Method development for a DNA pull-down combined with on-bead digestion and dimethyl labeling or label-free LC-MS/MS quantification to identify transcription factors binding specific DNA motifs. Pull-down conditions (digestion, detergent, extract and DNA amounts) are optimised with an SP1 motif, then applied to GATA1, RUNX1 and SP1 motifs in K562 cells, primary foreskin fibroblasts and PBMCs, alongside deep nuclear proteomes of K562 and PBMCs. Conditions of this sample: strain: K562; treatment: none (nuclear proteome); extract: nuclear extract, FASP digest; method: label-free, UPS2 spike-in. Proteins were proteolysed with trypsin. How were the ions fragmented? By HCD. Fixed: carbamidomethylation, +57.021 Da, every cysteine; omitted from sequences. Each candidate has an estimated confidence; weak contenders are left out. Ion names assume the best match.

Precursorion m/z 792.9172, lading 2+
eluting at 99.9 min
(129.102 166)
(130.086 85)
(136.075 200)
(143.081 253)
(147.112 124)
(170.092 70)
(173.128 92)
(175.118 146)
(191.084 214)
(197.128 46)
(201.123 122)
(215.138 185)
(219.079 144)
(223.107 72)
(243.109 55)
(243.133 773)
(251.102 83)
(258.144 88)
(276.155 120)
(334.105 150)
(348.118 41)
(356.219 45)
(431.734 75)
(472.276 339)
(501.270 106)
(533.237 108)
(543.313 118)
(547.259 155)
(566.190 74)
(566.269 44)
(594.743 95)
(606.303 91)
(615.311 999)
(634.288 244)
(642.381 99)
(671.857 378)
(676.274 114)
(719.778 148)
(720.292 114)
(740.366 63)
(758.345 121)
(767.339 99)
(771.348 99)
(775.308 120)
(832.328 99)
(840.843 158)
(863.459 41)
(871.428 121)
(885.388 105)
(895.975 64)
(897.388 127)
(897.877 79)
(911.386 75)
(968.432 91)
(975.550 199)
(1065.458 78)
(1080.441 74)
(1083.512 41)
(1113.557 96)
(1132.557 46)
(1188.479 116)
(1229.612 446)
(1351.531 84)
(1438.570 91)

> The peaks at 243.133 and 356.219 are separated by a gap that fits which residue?
A residue mass of 113.084, that of leucine or isoleucine (L/I), matches the observed gap of 113.086.

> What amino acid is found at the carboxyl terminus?
Lysine, symbol K.

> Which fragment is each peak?
615.311 y11^2 | 243.133 b2 | 1229.612 y11 | 671.857 y12^2 | 472.276 y4 | 215.138 a2 | 129.102 y1-18 | 147.112 y1 | 276.155 y2 | 543.313 y5 | 642.381 y6 | 1113.557 b10 | 606.303 y11-18^2 | 258.144 y2-18 | 130.086 y1-17 | 197.128 PV internal | 1132.557 y10 | 356.219 b3

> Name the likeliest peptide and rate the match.
IEIPSCKDVAPVEK, 99%

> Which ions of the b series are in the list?
b2, b3 and b10.

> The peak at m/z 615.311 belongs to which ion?
m/z 615.311: y11^2, the last 11 residues (PSCKDVAPVEK), charge 2+.